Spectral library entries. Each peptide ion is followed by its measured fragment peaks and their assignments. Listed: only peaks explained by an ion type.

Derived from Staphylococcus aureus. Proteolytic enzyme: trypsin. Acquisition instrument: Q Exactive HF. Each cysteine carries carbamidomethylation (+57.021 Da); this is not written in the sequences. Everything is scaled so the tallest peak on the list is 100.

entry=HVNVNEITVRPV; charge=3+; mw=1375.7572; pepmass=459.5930
m=102.056 h=19 = imm E
m=110.072 h=59 = imm H
m=112.087 h=9 = imm R-17
m=197.129 h=30 = y2-18
m=209.140 h=33 = a2
m=215.139 h=36 = y2
m=237.135 h=40 = b2
m=328.164 h=9 = int NVN
m=333.167 h=45 = b3-18
m=351.178 h=29 = b3
m=354.214 h=12 = y3-17
m=357.178 h=17 = int NEI
m=357.225 h=26 = int TVR
m=371.241 h=14 = y3
m=422.251 h=10 = a4
m=450.246 h=23 = b4
m=470.309 h=30 = y4
m=564.289 h=20 = b5
m=571.357 h=100 = y5
m=684.441 h=15 = y6
m=693.331 h=18 = b6
Assignment confidence: confident, 99%

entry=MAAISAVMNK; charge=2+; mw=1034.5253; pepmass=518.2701
m=72.081 h=13 = imm V
m=84.081 h=11 = imm K-17
m=86.097 h=41 = imm L/I
m=104.053 h=87 = imm M
m=115.087 h=3 = int AA-28
m=129.102 h=34 = y1-18
m=130.086 h=7 = y1-17
m=143.082 h=3 = int AA
m=147.113 h=15 = y1
m=157.134 h=28 = int AI-28
m=159.076 h=7 = int SA
m=171.113 h=3 = int AV
m=175.090 h=100 = a2
m=183.113 h=4 = int IS-18
m=185.129 h=9 = int AI
m=201.123 h=4 = int IS
m=203.085 h=99 = b2
m=203.121 h=4 = int VM-28
m=231.116 h=5 = int VM
m=243.145 h=4 = y2-18
m=244.129 h=13 = y2-17
m=246.091 h=8 = int MN
m=246.126 h=3 = a3
m=254.150 h=12 = int AIS-18
m=256.165 h=3 = int AAI
m=258.145 h=31 = int SAV
m=261.156 h=45 = y2
m=272.160 h=11 = int AIS
m=274.122 h=63 = b3
m=343.198 h=11 = int AAIS
m=345.159 h=3 = int VMN
m=371.229 h=4 = int ISAV
m=375.169 h=9 = y3-17
m=389.185 h=4 = int SAVM
m=392.196 h=39 = y3
m=491.265 h=14 = y4
m=562.302 h=9 = y5
m=649.334 h=31 = y6
m=762.419 h=8 = y7
m=833.455 h=7 = y8
m=904.489 h=4 = y9
Assignment confidence: confident, 99%

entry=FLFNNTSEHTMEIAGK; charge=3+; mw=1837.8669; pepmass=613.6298
m=129.102 h=38 = y1-18
m=130.086 h=18 = y1-17
m=147.113 h=23 = y1
m=186.124 h=12 = y2-18
m=187.108 h=7 = y2-17
m=204.135 h=43 = y2
m=233.165 h=100 = a2
m=261.160 h=22 = b2
m=275.171 h=38 = y3
m=362.137 h=5 = int TME
m=388.255 h=12 = y4
m=455.188 h=5 = int TSEH
m=499.196 h=8 = int EHTM
m=517.298 h=7 = y5
m=648.339 h=9 = y6
m=749.386 h=14 = y7
m=886.446 h=10 = y8
m=1102.521 h=8 = y10
m=1203.571 h=5 = y11
Assignment confidence: confident, 99%

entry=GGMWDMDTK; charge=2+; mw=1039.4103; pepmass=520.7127
m=74.061 h=2 = imm T
m=84.081 h=11 = imm K-17
m=87.056 h=5 = a2
m=101.108 h=1 = imm K
m=104.053 h=100 = imm M
m=115.051 h=4 = b2
m=129.102 h=17 = y1-18
m=130.087 h=7 = y1-17
m=147.113 h=14 = y1
m=159.092 h=53 = imm W
m=189.087 h=1 = int DT-28
m=199.072 h=1 = int DT-18
m=217.082 h=4 = int DT
m=219.080 h=6 = int DM-28
m=230.150 h=9 = y2-18
m=246.091 h=1 = b3
m=247.075 h=6 = int DM
m=248.161 h=47 = y2
m=290.132 h=8 = int MW-28
m=302.114 h=11 = int WD
m=318.127 h=2 = int MW
m=345.177 h=3 = y3-18
m=348.122 h=2 = int MDT
m=362.101 h=4 = int DMD
m=363.188 h=11 = y3
m=389.658 h=2 = y6-17^2+
m=432.170 h=2 = b4
m=433.152 h=2 = int MWD
m=463.148 h=2 = int DMDT
m=476.217 h=2 = y4-18
m=494.228 h=15 = y4
m=548.180 h=3 = int WDMD
m=591.244 h=2 = y5-18
m=609.255 h=20 = y5
m=777.324 h=2 = y6-18
m=778.313 h=1 = y6-17
m=795.334 h=13 = y6
Assignment confidence: confident, 99%